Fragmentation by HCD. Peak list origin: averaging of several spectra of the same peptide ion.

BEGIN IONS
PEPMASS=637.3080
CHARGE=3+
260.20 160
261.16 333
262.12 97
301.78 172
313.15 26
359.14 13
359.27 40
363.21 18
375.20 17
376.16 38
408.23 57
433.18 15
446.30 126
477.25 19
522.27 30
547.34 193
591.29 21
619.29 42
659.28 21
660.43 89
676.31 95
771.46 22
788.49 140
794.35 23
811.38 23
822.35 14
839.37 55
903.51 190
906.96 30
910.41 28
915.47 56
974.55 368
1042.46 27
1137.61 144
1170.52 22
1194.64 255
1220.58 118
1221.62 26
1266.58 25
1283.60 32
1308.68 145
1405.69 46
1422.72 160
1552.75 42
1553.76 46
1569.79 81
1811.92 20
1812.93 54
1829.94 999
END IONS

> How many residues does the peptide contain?
Length: 16 residues.

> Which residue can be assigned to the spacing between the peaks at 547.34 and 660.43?
A difference of 113.09 is observed; it matches leucine or isoleucine (L/I), residue mass 113.08.

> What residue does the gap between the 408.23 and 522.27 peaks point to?
Observed difference: 114.04. Matching residue: asparagine (N). Residue mass: 114.04.

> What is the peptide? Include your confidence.
FLFNNGY[+79.9663]ADQITSVLK [very strong]

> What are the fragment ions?
974.55 y9; 261.16 b2; 547.34 y5; 903.51 y8; 260.20 y2; 788.49 y7; 446.30 y4; 676.31 b6-NH3; 660.43 y6; 408.23 b3; 619.29 b5-NH3; 359.27 y3; 376.16 internal FNN; 522.27 b4; 771.46 y7-NH3; 375.20 internal LFN; 433.18 internal FNNG